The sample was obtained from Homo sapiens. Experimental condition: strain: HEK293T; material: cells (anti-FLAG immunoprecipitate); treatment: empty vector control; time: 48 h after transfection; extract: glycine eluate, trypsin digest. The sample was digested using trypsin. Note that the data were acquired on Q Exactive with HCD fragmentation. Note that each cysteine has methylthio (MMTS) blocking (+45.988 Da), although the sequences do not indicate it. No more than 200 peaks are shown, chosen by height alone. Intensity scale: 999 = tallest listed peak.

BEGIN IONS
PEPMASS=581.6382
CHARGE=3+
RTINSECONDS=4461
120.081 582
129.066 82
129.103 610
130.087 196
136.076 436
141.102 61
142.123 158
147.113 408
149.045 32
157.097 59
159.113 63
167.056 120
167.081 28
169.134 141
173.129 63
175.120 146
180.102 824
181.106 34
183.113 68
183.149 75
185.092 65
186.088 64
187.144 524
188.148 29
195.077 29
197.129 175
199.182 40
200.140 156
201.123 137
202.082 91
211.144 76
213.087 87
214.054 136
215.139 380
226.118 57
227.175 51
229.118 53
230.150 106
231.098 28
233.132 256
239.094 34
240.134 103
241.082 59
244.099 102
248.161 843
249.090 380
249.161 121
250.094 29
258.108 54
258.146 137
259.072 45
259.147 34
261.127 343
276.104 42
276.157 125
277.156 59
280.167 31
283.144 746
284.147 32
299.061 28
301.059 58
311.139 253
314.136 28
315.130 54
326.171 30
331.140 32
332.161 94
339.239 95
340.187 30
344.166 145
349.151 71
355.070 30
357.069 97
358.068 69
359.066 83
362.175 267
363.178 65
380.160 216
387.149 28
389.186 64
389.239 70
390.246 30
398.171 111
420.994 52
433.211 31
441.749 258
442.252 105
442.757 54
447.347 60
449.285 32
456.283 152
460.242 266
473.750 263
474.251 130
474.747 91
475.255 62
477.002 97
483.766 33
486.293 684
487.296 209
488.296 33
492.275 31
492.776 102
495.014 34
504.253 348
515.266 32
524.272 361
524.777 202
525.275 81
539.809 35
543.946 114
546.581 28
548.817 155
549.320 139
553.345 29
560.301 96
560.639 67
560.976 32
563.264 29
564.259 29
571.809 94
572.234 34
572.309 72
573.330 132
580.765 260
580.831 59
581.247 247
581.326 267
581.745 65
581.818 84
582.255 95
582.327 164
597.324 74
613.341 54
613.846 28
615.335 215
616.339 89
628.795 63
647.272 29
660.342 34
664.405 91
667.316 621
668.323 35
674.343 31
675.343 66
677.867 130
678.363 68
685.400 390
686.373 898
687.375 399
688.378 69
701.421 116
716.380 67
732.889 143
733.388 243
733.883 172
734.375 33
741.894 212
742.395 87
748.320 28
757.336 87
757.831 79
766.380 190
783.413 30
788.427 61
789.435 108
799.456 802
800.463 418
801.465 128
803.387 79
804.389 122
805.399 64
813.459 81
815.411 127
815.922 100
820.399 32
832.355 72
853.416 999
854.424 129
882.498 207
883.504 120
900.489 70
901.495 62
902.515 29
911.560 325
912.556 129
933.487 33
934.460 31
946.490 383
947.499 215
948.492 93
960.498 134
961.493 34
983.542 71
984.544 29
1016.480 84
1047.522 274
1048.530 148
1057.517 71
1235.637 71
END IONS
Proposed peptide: IM[Oxidation]QEEGQPLKLPDTK (almost certain, 99%)
Calculated mass: 1741.8920 Da
Share of listed intensity explained: 20%
Cleavages seen: 11 of 14
Organism: Homo sapiens
Order not shown by the fragments: G6-Q7, P8-L9, P12-D13
Fragment assignments: 129.103 -> y1-H2O, 130.087 -> y1-NH3, 147.113 -> y1, 197.129 -> b2-CH4SO, 230.150 -> y2-H2O, 233.132 -> a2, 248.161 -> y2, 261.127 -> b2, 389.186 -> b3, 456.283 -> y8++, 460.242 -> y4, 543.946 -> y14+++, 548.817 -> y10++, 549.320 -> y10++ isotope, 573.330 -> y5, 613.341 -> y11++, 613.846 -> y11++ isotope, 647.272 -> b5, 677.867 -> y12++, 678.363 -> y12++ isotope, 701.421 -> y6, 732.889 -> y13-H2O++, 733.388 -> y13-NH3++, 733.883 -> y13-NH3++ isotope, 741.894 -> y13++, 742.395 -> y13++ isotope, 783.413 -> y14-CH4SO++, 815.411 -> y14++, 832.355 -> b7, 911.560 -> y8, 912.556 -> y8 isotope